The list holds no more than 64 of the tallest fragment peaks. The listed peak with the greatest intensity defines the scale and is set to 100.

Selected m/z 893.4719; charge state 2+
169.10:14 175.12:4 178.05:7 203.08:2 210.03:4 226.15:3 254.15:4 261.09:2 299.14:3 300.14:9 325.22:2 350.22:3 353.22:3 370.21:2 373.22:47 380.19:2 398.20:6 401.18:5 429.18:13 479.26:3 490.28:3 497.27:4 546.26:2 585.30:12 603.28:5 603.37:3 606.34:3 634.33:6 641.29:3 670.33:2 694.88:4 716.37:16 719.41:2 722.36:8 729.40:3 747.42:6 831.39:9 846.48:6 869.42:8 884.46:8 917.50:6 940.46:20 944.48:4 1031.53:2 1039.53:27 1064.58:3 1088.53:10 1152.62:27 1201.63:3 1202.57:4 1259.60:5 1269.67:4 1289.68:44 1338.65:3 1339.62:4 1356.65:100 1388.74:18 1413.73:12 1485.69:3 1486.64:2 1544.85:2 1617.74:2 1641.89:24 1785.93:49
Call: GSPGVVHLVAFHPDPTR 99%
Monoisotopic mass: 1784.9322 Da; Precursor error: -1.7 ppm; Precursor neutral mass: 1784.929 Da
Identified fragments:
- y1+, 175.12
- internal PGV, 254.15
- b4+, 299.14
- internal VHL, 350.22
- internal PGVV, 353.22
- a5+, 370.21
- y3+, 373.22
- b5-H2O+, 380.19
- b5+, 398.20
- b6-H2O+, 479.26
- internal PGVVH, 490.28
- b6+, 497.27
- y5+, 585.30
- a7+, 606.34
- b7+, 634.33
- y12++, 694.88
- y6+, 722.36
- b8-H2O+, 729.40
- b8+, 747.42
- b9+, 846.48
- y7+, 869.42
- precursor-H2O++, 884.46
- y8+, 940.46
- y9+, 1039.53
- b11+, 1064.58
- y10+, 1152.62
- y11+, 1289.68
- y12+, 1388.74
- b14+, 1413.73
- y14+, 1544.85
- y15+, 1641.89
- precursor+, 1785.93

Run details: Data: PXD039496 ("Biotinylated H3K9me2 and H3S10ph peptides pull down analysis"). The sample was taken from Mus musculus. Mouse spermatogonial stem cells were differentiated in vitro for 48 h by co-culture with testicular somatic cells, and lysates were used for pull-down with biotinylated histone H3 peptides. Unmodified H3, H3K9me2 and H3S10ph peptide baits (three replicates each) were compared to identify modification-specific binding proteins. The sample: strain: EGFP-SSC cell line; material: spermatogonial stem cell lysate; treatment: H3K9me2 peptide bait; time: 48 h differentiation co-culture; extract: biotin-streptavidin peptide pull-down, on-bead digest. Enzymatic digestion was performed using trypsin. Analysis was carried out on Orbitrap Fusion Lumos. Fragment peaks have been charge-reduced to 1+ wherever their charge could be determined.